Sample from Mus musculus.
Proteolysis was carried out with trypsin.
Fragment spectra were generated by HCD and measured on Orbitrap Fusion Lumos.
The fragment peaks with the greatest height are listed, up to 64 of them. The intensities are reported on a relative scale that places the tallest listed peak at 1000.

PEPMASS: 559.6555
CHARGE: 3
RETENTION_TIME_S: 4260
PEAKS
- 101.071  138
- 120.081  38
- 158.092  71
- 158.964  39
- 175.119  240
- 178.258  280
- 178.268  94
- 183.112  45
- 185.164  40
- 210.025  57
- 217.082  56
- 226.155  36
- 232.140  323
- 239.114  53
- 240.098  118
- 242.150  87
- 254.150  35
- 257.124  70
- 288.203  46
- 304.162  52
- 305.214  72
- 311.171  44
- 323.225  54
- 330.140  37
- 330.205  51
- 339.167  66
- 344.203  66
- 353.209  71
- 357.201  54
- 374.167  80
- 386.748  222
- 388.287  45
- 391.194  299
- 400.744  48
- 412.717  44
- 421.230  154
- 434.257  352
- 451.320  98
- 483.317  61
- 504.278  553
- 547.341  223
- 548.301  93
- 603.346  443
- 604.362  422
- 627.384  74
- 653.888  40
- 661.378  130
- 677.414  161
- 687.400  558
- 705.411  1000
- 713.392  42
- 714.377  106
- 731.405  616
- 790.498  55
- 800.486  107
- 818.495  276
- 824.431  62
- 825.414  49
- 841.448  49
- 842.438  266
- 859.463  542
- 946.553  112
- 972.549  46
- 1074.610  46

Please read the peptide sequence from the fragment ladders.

The 3+ precursor ion, m/z 559.6555, has neutral mass 1675.945 Da.

Series: y; read from: C-terminus; start: water plus a proton (19.018):
y1 175.119: +156.101 = R
y2 304.162: +129.043 = E
y3 391.194: +87.032 = S
y4 504.278: +113.084 = L/I
y5 603.346: +99.068 = V
y6 731.405: +128.059 = Q
y7 859.463: +128.058 = Q
y8 972.549: +113.086 = L/I
Mass difference, last y ion to MH+: 704.40 = unidentified residues

From the N-terminus, the b series, with one proton (1.007) as its origin:
b1 434.257: +433.250 = E with the terminal +304.21
b2 547.341: +113.084 = L/I
b3 604.362: +57.021 = G
b4 705.411: +101.049 = T
b5 818.495: +113.084 = L/I
b6 946.553: +128.058 = Q
b7 1074.610: +128.057 = Q

Assigned peptide [TMTpro]-ELGTIQQVISER, theoretical mass 1675.943 Da. The mass differences alone cannot distinguish L from I.

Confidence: 0.99
Annotated peaks: [(101.071, "imm. Q"), (158.092, "y1-NH3"), (175.119, "y1"), (217.082, "SE internal"), (242.150, "IQ internal"), (257.124, "QQ internal"), (304.162, "y2"), (305.214, "intact tag"), (357.201, "y6-H2O^2"), (374.167, "y3-NH3"), (391.194, "y3"), (421.230, "y7-H2O^2"), (434.257, "b1"), (504.278, "y4"), (547.341, "b2"), (603.346, "y5"), (604.362, "b3"), (677.414, "a4"), (687.400, "b4-H2O"), (705.411, "b4"), (713.392, "y6-H2O"), (714.377, "y6-NH3"), (731.405, "y6"), (790.498, "a5"), (800.486, "b5-H2O"), (818.495, "b5"), (841.448, "y7-H2O"), (842.438, "y7-NH3"), (859.463, "y7"), (946.553, "b6"), (972.549, "y8"), (1074.610, "b7")]